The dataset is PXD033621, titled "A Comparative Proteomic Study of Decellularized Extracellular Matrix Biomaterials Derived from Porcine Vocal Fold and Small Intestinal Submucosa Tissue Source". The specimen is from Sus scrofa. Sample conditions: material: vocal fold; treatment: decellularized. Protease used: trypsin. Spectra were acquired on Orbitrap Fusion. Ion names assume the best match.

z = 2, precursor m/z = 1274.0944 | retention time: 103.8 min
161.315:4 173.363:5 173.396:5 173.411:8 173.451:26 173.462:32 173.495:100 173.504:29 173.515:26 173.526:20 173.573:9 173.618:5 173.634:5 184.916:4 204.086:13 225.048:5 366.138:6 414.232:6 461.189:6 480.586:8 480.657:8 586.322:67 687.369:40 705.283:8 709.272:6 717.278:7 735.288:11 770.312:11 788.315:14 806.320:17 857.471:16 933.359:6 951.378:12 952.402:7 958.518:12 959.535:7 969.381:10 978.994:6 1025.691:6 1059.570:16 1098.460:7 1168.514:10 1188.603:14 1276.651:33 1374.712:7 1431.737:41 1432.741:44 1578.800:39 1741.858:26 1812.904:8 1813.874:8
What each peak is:
586.322: y5
687.369: y6
857.471: y8
958.518: y9
1059.570: y10
1188.603: y11
1374.712: y13
1431.737: y14
1578.800: y15
1741.858: y16
1812.904: y17
461.189: b4
735.288: b6
806.320: b7
969.381: b8
717.278: b6-H2O
788.315: b7-H2O
951.378: b8-H2O
1098.460: b9-H2O
1432.741: y14 M+1
Sequences that fit:
  TTEEC[Carboxymethyl]LAYFGVSETTGLTPDQVK (very high, 99%)
Theoretical neutral mass: 2546.1734 Da; Mass error: +0.3 ppm; Matched intensity: 49%; Neutral mass: 2546.174 Da